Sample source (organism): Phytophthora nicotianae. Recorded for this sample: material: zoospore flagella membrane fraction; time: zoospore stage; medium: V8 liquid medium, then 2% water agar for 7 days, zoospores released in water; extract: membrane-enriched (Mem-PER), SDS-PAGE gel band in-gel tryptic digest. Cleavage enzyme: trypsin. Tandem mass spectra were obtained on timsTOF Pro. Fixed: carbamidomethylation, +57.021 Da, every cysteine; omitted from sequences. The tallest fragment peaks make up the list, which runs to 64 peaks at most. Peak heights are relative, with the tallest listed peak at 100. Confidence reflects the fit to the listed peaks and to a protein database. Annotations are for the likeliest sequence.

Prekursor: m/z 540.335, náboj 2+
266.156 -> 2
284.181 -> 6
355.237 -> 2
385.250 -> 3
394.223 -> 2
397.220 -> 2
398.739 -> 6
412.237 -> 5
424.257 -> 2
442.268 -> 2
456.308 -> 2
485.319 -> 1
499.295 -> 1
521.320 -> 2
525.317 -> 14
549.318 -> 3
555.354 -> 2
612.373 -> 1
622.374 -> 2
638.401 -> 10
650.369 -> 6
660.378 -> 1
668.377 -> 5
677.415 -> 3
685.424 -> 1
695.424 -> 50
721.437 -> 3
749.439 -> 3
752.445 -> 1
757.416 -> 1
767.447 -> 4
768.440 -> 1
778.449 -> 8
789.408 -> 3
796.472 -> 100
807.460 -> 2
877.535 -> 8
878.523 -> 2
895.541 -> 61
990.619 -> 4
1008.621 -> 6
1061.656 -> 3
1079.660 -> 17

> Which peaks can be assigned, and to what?
412.24 -> y3+ +QHK | 525.32 -> y4+ +L | 638.40 -> y5+ +I | 695.42 -> y6+ +G | 796.47 -> y7+ +T | 398.74 -> y7++ | 895.54 -> y8+ +V | 1008.62 -> y9+ +L | 385.25 -> b4+ | 442.27 -> b5+ +G | 555.35 -> b6+ +I | 394.22 -> y3-H2O+ | 877.54 -> y8-H2O+ | 878.52 -> y8-NH3+ | 990.62 -> y9-H2O+ | 424.26 -> b5-H2O+ | 1079.66 -> precursor+ | 355.24 -> internal-ILQ

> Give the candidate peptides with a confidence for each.
ALVTGILQHK - 0.99

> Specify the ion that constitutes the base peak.
m/z 796.472, ion y7+, the last 7 residues (TGILQHK), charge 1+.